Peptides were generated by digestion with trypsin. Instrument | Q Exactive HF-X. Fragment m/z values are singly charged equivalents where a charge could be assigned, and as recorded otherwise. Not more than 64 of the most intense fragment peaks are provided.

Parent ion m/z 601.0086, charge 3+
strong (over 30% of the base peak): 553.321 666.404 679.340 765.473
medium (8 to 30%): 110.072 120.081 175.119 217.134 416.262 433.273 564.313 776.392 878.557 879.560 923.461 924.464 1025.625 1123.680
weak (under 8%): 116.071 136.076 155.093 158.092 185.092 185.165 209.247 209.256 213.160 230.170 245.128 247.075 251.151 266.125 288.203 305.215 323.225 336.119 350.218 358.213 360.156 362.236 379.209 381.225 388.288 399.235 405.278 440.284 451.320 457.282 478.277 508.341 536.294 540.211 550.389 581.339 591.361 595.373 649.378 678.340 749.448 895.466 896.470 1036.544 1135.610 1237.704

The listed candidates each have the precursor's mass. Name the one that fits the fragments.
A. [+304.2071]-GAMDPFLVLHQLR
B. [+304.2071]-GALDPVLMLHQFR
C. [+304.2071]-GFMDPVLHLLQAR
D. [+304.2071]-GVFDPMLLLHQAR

Option A, [+304.2071]-GAMDPFLVLHQLR. b and y ions that find a matching peak: 17 for A, 3 for B, 3 for C and 2 for D.

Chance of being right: 99%
Fragment matches:
imm. H	110.07
imm. F	120.08
y1-NH3	158.09
y1	175.12
internal-LV-CO	185.17
internal-LV	213.16
internal-PF-CO	217.13
internal-PF	245.13
internal-MD	247.08
internal-LH	251.15
internal-HQ	266.13
y2	288.20
intact tag	305.22
internal-VLH	350.22
internal-PFL	358.21
internal-DPF	360.16
b1	362.24
internal-LHQ	379.21
y3-NH3	399.24
a2	405.28
y3	416.26
b2	433.27
internal-PFLV	457.28
internal-VLHQ	478.28
y4-NH3	536.29
y4	553.32
b3	564.31
y5-NH3	649.38
y5	666.40
b4	679.34
y6	765.47
b5	776.39
y7	878.56
a6	895.47
a6 13C	896.47
b6	923.46
y8	1025.63
b7	1036.54
b8	1135.61
y10	1237.70